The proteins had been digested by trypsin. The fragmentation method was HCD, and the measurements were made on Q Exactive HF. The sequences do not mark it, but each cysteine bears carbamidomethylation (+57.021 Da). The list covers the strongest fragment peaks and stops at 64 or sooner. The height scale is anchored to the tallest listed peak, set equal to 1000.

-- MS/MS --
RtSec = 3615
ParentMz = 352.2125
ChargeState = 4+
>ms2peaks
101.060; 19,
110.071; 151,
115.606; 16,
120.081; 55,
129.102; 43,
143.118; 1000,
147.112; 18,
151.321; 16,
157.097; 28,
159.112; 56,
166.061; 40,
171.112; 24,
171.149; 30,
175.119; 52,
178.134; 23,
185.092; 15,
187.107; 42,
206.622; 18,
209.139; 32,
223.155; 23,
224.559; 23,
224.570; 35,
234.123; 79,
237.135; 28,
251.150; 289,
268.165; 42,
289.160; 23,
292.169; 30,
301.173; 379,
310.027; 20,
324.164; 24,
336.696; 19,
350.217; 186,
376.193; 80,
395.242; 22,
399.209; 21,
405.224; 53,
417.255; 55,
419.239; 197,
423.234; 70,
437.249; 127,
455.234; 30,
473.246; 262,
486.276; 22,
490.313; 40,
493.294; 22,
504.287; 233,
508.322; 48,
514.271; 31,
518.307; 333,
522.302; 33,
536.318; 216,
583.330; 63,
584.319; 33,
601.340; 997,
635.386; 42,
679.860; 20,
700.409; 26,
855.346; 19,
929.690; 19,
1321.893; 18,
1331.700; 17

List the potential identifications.
GILHVSVVPSNRK
Estimated confidence: 99%
Could also be: -

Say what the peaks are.
a2+ 143.12 | y5+ 601.34 | y5++ 301.17 | internal LH 251.15 | y4+ 504.29 | internal LHV 350.22 | imm(H) 110.07 | internal LHVS 437.25 | internal HVSV 423.23 | y5-H2O+ 583.33 | internal VS-CO 159.11 | y3+ 417.26 | y1-H2O+ 129.10 | internal VS 187.11 | y5-NH3+ 584.32 | internal HV-CO 209.14 | y5-H2O++ 292.17 | internal PSNR 455.23 | internal HV 237.14 | internal PS-CO 157.10 | y6+ 700.41 | internal HVS 324.16 | b2+ 171.11 | internal LH-CO 223.16 | y9++ 493.29 | y4-H2O+ 486.28 | y1+ 147.11 | internal PS 185.09

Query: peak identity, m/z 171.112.
The signal at m/z 171.112 corresponds to b2+, namely the first 2 residues (GI), charge 1+.

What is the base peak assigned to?
m/z 143.118 represents a2+, namely the first 2 residues (GI), charge 1+, minus CO.

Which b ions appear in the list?
b2.